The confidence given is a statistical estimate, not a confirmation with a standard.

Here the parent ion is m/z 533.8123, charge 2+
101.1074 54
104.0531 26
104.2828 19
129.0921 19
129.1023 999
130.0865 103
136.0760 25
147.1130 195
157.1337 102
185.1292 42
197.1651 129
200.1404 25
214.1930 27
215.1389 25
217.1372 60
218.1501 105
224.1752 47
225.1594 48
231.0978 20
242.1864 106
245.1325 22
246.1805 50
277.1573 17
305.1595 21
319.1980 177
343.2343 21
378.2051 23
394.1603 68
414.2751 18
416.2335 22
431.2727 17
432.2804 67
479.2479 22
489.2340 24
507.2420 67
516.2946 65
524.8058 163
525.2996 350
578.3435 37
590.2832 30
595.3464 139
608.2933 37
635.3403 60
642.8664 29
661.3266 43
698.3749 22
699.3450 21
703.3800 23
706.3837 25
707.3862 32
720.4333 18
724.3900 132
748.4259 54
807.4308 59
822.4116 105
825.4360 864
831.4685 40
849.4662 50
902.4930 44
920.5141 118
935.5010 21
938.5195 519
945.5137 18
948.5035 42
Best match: KLTEYLTAK (firm, 99%)
Modifications: none | Chemical formula: C49H83N11O15 | Error: +2.8 ppm | Intensity explained: 82% | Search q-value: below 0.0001 | Neutral mass: 1065.610 Da | Residues whose order the peaks leave open: none
Assigned peaks: 147.1130 y1+, 218.1501 y2+, 319.1980 y3+, 432.2804 y4+, 595.3464 y5+, 724.3900 y6+, 825.4360 y7+, 938.5195 y8+, 242.1864 b2+, 343.2343 b3+, 635.3403 b5+, 748.4259 b6+, 849.4662 b7+, 920.5141 b8+, 129.1023 y1-H2O+, 130.0865 y1-NH3+, 200.1404 y2-H2O+, 414.2751 y4-H2O+, 706.3837 y6-H2O+, 807.4308 y7-H2O+, 224.1752 b2-H2O+, 225.1594 b2-NH3+, 831.4685 b7-H2O+, 416.2335 b7-H2O++, 902.4930 b8-H2O+, 101.1074 a1+, 214.1930 a2+, 720.4333 a6+, 524.8058 prec-H2O++, 525.2996 prec-NH3++, 215.1389 int LT, 231.0978 int TE, 277.1573 int YL, 378.2051 int YLT, 394.1603 int TEY, 507.2420 int LTEY, 136.0760 immonium Y

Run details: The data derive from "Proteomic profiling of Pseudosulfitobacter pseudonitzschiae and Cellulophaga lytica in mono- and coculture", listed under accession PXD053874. Organisms in this study: Cellulophaga lytica and Pseudosulfitobacter pseudonitzschiae. Sample conditions: material: cells from agar colonies; medium: RMAR agar (1.2% agar). The peptides come from proteins digested with trypsin. Acquired on Orbitrap Exploris 480 with HCD.